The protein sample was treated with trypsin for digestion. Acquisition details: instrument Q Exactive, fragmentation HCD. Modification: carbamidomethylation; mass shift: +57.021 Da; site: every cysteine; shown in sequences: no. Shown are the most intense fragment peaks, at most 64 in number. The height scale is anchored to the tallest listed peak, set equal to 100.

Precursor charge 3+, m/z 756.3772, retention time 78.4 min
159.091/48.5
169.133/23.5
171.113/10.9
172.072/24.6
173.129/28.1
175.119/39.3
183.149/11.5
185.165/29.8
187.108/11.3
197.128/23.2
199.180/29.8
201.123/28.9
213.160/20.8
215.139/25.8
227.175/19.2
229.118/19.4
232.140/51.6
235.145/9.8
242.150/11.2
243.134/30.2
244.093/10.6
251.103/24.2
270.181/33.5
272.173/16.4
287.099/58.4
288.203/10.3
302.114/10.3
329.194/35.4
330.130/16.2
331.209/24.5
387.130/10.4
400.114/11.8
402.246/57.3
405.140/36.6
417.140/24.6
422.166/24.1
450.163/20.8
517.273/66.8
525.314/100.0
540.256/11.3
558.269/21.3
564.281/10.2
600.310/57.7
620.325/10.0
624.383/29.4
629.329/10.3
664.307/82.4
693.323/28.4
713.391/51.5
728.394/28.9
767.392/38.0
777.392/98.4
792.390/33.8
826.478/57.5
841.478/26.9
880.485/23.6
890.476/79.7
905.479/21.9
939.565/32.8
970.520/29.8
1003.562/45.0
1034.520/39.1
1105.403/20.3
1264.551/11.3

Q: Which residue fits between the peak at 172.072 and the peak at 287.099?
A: A difference of 115.027 is observed; it matches aspartate (D), residue mass 115.027.

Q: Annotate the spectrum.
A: 175.119 = y1 +R; 232.140 = y2 +G; 331.209 = y3 +V; 402.246 = y4 +A; 517.273 = y5 +D; 664.307 = y6 +M(ox); 777.392 = y7 +L; 890.476 = y8 +L; 1003.562 = y9 +I; 172.072 = b2 +GN; 287.099 = b3 +D; 450.163 = b4 +Y; 1264.551 = b11; 600.310 = y6-CH4SO; 713.391 = y7-CH4SO; 826.478 = y8-CH4SO; 939.565 = y9-CH4SO; 422.166 = a4; 330.130 = int DDV; 417.140 = int WDD; 159.091 = Imm-W

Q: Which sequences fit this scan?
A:
  GNDYVSLWDDVILLM(ox)DAVGR 0.99

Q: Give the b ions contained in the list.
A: b2, b3, b4 and b11.

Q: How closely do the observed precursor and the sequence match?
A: Referenced to the computed m/z of 756.3719, the error is +7.0 ppm.

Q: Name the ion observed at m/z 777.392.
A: Identity of m/z 777.392: y7 - the last 7 residues (LMDAVGR), charge 1+.